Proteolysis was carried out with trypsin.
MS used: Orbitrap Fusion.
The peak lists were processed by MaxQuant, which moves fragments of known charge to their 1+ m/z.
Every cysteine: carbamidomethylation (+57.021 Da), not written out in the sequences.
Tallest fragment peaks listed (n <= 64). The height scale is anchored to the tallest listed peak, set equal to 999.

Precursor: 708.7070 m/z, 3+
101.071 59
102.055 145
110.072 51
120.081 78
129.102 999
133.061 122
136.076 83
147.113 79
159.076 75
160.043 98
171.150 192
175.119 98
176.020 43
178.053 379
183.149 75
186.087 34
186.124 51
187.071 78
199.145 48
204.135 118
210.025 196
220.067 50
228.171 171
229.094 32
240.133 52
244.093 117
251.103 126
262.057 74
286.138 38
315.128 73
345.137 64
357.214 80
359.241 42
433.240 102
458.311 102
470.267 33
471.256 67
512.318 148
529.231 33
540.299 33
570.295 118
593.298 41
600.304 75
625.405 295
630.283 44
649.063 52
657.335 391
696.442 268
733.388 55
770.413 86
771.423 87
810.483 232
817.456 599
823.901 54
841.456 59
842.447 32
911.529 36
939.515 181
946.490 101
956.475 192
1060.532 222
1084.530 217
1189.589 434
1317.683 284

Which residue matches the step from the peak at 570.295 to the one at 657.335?
The step is 87.040; serine (S) has residue mass 87.032 and matches it.

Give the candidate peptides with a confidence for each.
RLIEIANETGADAISHGATGK (near certain)

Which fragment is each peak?
102.055 (E immonium) | 110.072 (H immonium) | 129.102 (y1-H2O) | 147.113 (y1) | 186.124 (y2-H2O) | 204.135 (y2) | 244.093 (int GAD) | 315.128 (int ANE) | 433.240 (y5) | 470.267 (b8^2+) | 512.318 (b4) | 540.299 (b10-H2O^2+) | 570.295 (y6) | 593.298 (y13^2+) | 625.405 (b5) | 657.335 (y7) | 696.442 (b6) | 770.413 (y8) | 810.483 (b7) | 841.456 (y9) | 911.529 (a8) | 939.515 (b8) | 956.475 (y10) | 1084.530 (y12)

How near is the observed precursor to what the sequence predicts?
Calculated m/z 708.7063 implies an error of +1.0 ppm.

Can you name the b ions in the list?
b4, b5, b6, b7 and b8.

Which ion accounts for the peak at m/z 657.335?
m/z 657.335 corresponds to y7, i.e. the last 7 residues (SHGATGK), charge 1+.

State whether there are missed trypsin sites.
1 skipped, after R1.